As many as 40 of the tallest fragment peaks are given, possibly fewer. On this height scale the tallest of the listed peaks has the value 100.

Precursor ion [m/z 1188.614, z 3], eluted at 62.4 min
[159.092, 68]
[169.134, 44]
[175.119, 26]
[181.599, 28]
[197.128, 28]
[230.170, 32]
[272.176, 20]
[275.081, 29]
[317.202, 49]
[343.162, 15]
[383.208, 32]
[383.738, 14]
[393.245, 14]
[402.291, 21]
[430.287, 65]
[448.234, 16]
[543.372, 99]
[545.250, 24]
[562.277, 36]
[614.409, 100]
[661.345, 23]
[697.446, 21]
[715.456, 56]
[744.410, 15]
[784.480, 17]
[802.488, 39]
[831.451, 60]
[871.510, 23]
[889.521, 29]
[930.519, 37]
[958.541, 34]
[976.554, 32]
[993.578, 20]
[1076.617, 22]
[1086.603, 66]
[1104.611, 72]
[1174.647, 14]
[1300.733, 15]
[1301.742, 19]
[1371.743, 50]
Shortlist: {"(tmt)-SILATSSSQPVWLTAM(ox)NC(cam)PTSGVVGLVNC(cam)LR": 0.99}
Modifications: a TMT 6/10/11-plex tag on the N-terminus, oxidation on M16, carbamidomethylation on C18 and carbamidomethylation on C29; Elemental formula: C150[13C]4H256N41[15N]O48S3; Monoisotopic mass: 3562.8149 Da; Matched intensity: 91%; Bonds covered: 18 of 30; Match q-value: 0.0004; Protein match: Fatty acid synthase (Fasn, P12785); Organism: Rattus norvegicus; Precursor neutral mass: 3562.820 Da; Residues whose order the peaks leave open: P10-V11, W12-C18, P19-S21, G22-V23, G25-L26, C29-L30
Interpreted peaks: y1+ = 175.119 | y3+ = 448.234 | y4+ = 562.277 | y5+ = 661.345 | y7+ = 831.451 | y8+ = 930.519 | y10+ = 1086.603 | y13+ = 1371.743 | b1+ = 317.202 | b2+ = 430.287 | b3+ = 543.372 | b4+ = 614.409 | b5+ = 715.456 | b6+ = 802.488 | b7+ = 889.521 | b8+ = 976.554 | b9+ = 1104.611 | b11+ = 1300.733 | y4-NH3+ = 545.250 | b5-H2O+ = 697.446 | b6-H2O+ = 784.480 | b7-H2O+ = 871.510 | b8-H2O+ = 958.541 | a2+ = 402.291 | a9+ = 1076.617 | internal PV-CO = 169.134 | internal PV = 197.128 | internal NC(cam) = 275.081 | internal PTSG = 343.162 | internal PVW = 383.208 | immonium W = 159.092 | whole tag = 230.170 | b11+ iso1 = 1301.742

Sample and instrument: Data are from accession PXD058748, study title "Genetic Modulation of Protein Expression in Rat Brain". organism=Rattus norvegicus. The sample: material: whole brain. The peptides come from proteins digested with trypsin. Fragmentation was carried out by HCD, with Orbitrap Fusion as the instrument.